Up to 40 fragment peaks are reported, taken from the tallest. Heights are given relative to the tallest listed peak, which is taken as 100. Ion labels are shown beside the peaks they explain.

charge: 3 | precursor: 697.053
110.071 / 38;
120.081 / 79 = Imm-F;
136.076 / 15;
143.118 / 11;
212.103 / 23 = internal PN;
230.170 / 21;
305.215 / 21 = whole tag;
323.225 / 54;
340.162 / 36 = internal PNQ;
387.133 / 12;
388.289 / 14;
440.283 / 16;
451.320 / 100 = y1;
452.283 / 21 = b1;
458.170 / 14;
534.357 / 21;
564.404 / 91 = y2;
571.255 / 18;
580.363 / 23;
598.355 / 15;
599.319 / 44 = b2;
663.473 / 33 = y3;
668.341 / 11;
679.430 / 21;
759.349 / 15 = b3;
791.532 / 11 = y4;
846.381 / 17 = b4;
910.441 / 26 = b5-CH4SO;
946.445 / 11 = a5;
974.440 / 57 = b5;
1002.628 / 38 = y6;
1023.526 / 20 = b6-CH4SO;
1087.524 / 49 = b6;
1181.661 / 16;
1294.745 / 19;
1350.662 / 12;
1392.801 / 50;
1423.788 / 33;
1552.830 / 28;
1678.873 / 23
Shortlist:
  [+304.2071]-FM[+15.9949]C[+57.0215]SQLPNQVLK[+304.2071] (confident)
Elemental formula: C80[13C]14H155N19[15N]4O25S2
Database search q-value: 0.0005
Protein: EH-domain containing 4 (Ehd4, Q8R3Z7)
Residues: 147-158
Taxon: Rattus norvegicus
Neutral mass: 2088.137 Da

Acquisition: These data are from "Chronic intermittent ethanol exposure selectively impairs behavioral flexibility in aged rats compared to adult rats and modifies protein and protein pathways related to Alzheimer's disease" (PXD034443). The sample is from Rattus norvegicus. Experimental condition: material: hippocampus; time: young adult (8 weeks old at start); tmt mix: ethanol gavage and water gavage rats; fraction: 13. Protein cleavage by trypsin. The instrument in this experiment was Q Exactive HF.